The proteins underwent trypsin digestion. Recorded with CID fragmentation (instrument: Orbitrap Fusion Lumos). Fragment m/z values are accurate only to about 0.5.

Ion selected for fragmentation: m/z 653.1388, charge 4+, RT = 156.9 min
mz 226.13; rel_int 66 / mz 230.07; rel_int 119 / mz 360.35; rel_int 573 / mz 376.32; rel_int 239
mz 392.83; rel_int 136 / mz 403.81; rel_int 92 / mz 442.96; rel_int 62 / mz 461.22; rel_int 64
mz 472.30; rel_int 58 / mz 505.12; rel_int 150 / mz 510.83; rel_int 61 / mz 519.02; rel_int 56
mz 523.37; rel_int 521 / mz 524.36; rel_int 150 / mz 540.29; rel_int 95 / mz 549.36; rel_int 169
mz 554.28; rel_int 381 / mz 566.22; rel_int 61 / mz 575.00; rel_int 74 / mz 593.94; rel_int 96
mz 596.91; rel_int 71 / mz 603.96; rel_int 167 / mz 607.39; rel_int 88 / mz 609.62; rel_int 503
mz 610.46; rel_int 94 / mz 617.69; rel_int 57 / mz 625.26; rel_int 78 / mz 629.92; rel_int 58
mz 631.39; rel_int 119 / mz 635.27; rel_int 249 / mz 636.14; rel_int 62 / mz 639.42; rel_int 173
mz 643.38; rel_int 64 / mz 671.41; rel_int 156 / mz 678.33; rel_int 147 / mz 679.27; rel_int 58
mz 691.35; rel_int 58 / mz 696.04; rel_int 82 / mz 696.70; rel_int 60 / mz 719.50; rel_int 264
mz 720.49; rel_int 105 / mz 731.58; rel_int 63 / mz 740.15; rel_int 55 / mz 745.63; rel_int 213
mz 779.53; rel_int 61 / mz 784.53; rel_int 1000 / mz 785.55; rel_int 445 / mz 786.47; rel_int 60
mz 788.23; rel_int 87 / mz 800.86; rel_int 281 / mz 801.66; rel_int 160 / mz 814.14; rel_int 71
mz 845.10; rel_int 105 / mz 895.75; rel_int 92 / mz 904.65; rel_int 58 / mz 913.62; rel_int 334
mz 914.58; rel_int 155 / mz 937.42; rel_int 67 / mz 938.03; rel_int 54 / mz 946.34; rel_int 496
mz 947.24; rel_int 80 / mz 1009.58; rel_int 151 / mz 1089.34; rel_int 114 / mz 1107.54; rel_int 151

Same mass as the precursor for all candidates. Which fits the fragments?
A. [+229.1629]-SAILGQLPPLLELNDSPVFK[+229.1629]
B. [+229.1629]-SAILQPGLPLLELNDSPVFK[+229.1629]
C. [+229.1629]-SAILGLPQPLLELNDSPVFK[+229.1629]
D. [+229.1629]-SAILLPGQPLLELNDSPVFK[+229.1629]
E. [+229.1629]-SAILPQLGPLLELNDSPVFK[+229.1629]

(C)
Matched b and y ion counts: 12 for A, 11 for B, 14 for C, 11 for D and 11 for E.

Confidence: 0.99
Peak labels: a2 or y4 2+ (360.35), y1 (376.32), b6 2+ (392.83), y5 2+ (403.81), y6 2+ (461.22), y2 (523.37), y2 isotope (524.36), y8 2+ (575.00), y9 2+ (639.42), b5 (671.41), y10 2+ (696.04), y4 (719.50), y4 isotope (720.49), b12 2+ (731.58), b6 (784.53), b6 isotope (785.55), b13 2+ (788.23), y12 2+ (800.86), b14 2+ (845.10), y14 2+ (913.62), b16 2+ (946.34), b8 (1009.58)